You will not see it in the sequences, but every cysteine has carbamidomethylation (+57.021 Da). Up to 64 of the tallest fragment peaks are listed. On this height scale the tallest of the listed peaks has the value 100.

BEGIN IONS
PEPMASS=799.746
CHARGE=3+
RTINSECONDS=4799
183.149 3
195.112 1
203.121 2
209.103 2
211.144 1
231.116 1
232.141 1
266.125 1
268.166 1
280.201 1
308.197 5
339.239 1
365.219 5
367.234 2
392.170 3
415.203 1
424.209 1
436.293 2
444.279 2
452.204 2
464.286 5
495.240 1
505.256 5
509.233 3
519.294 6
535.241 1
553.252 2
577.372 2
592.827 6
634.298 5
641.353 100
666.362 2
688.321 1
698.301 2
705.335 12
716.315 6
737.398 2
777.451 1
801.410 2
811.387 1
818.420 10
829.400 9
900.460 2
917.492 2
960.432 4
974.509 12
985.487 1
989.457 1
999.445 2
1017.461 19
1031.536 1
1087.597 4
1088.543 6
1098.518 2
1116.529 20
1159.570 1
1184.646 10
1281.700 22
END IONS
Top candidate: AHGWTYLMGVPPIGVLAELCGR - secure
Mods: only the fixed ones | Theoretical neutral mass: 2396.2133 Da | Explained intensity: 90% | Bond coverage: 19 of 21 | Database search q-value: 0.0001 | From protein: Pyruvate dehydrogenase E1 component subunit alpha (PSYICH_LOCUS2013, A0A9P0CGI7)
Labelled peaks: y2 +GR = 232.141, y3 +C = 392.170, y4 +L = 505.256, y5 +E = 634.298, y6 +A = 705.335, y7 +L = 818.420, y8 +V = 917.492, y9 +G = 974.509, y10 +I = 1087.597, y11 +P = 1184.646, y11 2+ = 592.827, y12 +P = 1281.700, y12 2+ = 641.353, b2 +AH = 209.103, b3 +G = 266.125, b4 +W = 452.204, b5 +T = 553.252, b6 +Y = 716.315, b7 +L = 829.400, b7 2+ = 415.203, b8 +M = 960.432, b9 +G = 1017.461, b9 2+ = 509.233, b10 +V = 1116.529, y8-NH3 = 900.460, b5-H2O = 535.241, b6-H2O = 698.301, b7-H2O = 811.387, b9-H2O = 999.445, b10-H2O = 1098.518, a4 = 424.209, a6 = 688.321, a7 = 801.410, PI-CO internal = 183.149, PP internal = 195.112, PI internal = 211.144, PIG internal = 268.166, PPI internal = 308.197, PPIG internal = 365.219, PIGV internal = 367.234, PPIGV internal = 464.286, PPIGVL internal = 577.372

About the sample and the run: The sample originates from Psylliodes chrysocephalus. Protein digestion was performed with trypsin. The mass spectrometer used was Q Exactive, with HCD as the fragmentation method.